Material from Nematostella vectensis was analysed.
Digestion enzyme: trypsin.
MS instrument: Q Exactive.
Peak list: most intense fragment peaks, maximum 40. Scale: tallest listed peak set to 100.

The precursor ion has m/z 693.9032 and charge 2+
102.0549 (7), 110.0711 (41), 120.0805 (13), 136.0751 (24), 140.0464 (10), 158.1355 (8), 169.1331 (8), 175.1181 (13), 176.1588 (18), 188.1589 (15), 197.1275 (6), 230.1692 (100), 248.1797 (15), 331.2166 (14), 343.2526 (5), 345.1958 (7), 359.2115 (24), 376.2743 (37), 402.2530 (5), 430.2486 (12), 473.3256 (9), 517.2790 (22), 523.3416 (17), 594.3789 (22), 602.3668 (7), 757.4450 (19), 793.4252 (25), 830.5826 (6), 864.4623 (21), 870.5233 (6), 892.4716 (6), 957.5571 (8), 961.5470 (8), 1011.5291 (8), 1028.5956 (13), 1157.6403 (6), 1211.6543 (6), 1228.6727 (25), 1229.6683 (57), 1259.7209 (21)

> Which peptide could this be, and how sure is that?
[TMT6plex]-EASLYAFK[TMT6plex] [secure]

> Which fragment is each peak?
E immonium (102.0549); F immonium (120.0805); Y immonium (136.0751); whole tag (230.1692); a(1) (331.2166); b(1) (359.2115); y(1) (376.2743); a(2) (402.2530); b(2) (430.2486); b(3) (517.2790); y(2) (523.3416); y(3) (594.3789); y(4) (757.4450); b(5) (793.4252); b(6) (864.4623); y(5) (870.5233); y(6) (957.5571); b(7) (1011.5291); y(7) (1028.5956)

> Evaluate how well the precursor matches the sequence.
-3.0 ppm, based on a calculated m/z of 693.9053.

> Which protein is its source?
AAA+ ATPase domain-containing protein (NEMVEDRAFT_v1g112047, A7SBC8), residues 244 to 251.

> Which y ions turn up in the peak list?
y1, y2, y3, y4, y5, y6 and y7.